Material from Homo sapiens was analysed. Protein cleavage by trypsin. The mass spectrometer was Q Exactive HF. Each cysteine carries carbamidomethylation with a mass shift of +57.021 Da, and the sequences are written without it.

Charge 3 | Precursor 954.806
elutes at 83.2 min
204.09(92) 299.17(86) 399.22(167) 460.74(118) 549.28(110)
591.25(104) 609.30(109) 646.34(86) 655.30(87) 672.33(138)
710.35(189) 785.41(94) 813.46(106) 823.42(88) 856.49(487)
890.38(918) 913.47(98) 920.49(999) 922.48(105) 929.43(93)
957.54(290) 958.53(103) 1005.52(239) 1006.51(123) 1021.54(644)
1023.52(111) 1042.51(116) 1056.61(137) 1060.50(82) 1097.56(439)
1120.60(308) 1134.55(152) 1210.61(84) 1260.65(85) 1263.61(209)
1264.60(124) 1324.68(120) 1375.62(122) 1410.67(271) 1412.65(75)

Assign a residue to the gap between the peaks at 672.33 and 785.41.
The gap is 113.08, which matches leucine or isoleucine (L/I), residue mass 113.08.

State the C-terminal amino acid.
Arginine, symbol R.

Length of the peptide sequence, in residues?
Residues: 26.

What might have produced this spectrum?
ANLSSQALQM(+15.99)SLDYGFVTPLTSM(+15.99)SIR (very strong)

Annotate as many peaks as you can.
299.17 -> b3; 399.22 -> int(PLTS); 460.74 -> y8(2+); 609.30 -> y5; 646.34 -> y6-64; 655.30 -> b7-17; 672.33 -> b7; 710.35 -> y6; 785.41 -> b8; 823.42 -> y7; 856.49 -> y8-64; 913.47 -> b9; 920.49 -> y8; 957.54 -> y9-64; 1021.54 -> y9; 1042.51 -> b10-18; 1056.61 -> y10-64; 1060.50 -> b10; 1120.60 -> y10; 1260.65 -> b12; 1324.68 -> y12

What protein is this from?
Inter-alpha-trypsin inhibitor heavy chain H1 (ITIH1, P19827), residues 587 to 612.